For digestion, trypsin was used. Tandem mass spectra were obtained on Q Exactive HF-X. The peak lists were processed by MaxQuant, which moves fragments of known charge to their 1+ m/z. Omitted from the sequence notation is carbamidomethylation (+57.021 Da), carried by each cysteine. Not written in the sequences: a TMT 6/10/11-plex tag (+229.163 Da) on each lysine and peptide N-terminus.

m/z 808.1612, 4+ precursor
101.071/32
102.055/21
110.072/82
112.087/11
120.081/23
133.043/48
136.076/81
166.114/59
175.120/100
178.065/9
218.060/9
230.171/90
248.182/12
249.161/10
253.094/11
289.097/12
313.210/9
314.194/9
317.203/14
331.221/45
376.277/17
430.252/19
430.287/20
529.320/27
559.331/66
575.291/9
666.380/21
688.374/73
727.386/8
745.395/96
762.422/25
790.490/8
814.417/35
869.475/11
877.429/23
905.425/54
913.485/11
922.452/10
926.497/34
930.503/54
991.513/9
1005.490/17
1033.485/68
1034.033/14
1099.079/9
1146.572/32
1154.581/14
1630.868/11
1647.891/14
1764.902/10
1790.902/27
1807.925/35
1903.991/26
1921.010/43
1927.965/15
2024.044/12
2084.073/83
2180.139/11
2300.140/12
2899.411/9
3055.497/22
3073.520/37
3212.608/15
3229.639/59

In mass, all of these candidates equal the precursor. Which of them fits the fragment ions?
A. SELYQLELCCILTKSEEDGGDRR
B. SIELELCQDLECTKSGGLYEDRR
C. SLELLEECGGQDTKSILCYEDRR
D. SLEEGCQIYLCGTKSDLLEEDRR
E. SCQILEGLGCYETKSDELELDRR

Candidate D. In terms of matched b and y ions, the counts are 7 for A, 9 for B, 9 for C, 21 for D and 10 for E.

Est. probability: 99%
Peaks accounted for: 175.120 is y1 | 331.221 is y2 | 166.114 is y2²⁺ | 575.291 is y4 | 930.503 is y7 | 1647.891 is y12 | 1807.925 is y13 | 1921.010 is y14 | 2084.073 is y15 | 1099.079 is y16²⁺ | 317.203 is b1 | 430.287 is b2 | 559.331 is b3 | 688.374 is b4 | 745.395 is b5 | 905.425 is b6 | 1033.485 is b7 | 1146.572 is b8 | 2300.140 is b16 | 2899.411 is b21 | 3055.497 is b22 | 313.210 is y2-H2O | 314.194 is y2-NH3 | 913.485 is y7-NH3 | 1630.868 is y12-NH3 | 1790.902 is y13-NH3 | 1903.991 is y14-NH3 | 1034.033 is y15-NH3²⁺ | 2180.139 is y16-NH3 | 727.386 is b5-H2O | 877.429 is a6 | 1005.490 is a7 | 3229.639 is p | 218.060 is int GC | 289.097 is int CQ | 101.071 is Q immonium | 102.055 is E immonium | 112.087 is R-NH3 immonium | 133.043 is C(cam) immonium | 136.076 is Y immonium | 230.171 is whole tag